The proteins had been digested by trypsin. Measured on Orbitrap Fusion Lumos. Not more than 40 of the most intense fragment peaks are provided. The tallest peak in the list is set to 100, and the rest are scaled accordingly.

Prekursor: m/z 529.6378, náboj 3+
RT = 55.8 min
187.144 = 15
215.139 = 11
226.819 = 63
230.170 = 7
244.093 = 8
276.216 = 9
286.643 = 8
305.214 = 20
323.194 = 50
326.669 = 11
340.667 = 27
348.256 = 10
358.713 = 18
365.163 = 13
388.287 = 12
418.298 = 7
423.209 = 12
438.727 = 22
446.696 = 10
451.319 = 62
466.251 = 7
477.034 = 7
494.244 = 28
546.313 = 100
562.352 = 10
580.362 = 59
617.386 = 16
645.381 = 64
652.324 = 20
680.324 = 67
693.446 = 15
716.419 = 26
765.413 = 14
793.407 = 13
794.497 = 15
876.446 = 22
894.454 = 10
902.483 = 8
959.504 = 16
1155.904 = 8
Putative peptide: RHEAWITLEK[TMTpro]
Conf.: 99%
Modifications: a TMTpro tag on K10 | Chemical formula: C66[13C]7H116N18[15N]2O19 | Theoretical neutral mass: 1585.8901 Da | Intensity explained: 44% | Bonds covered: 7 of 9 | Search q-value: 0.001 | Precursor neutral mass: 1585.892 Da
Peaks accounted for:
187.144 = 15 none
215.139 = 11 none
226.819 = 63 none
230.170 = 7 none
244.093 = 8 none
276.216 = 9 none
286.643 = 8 none
305.214 = 20 intact tag
323.194 = 50 none
326.669 = 11 none
340.667 = 27 b5^2
348.256 = 10 none
358.713 = 18 none
365.163 = 13 none
388.287 = 12 none
418.298 = 7 none
423.209 = 12 b3
438.727 = 22 b7-H2O^2
446.696 = 10 none
451.319 = 62 y1
466.251 = 7 a4
477.034 = 7 none
494.244 = 28 b4
546.313 = 100 none
562.352 = 10 y2-H2O
580.362 = 59 y2
617.386 = 16 none
645.381 = 64 none
652.324 = 20 none
680.324 = 67 b5
693.446 = 15 y3
716.419 = 26 none
765.413 = 14 a6
793.407 = 13 b6
794.497 = 15 y4
876.446 = 22 b7-H2O
894.454 = 10 b7
902.483 = 8 none
959.504 = 16 none
1155.904 = 8 none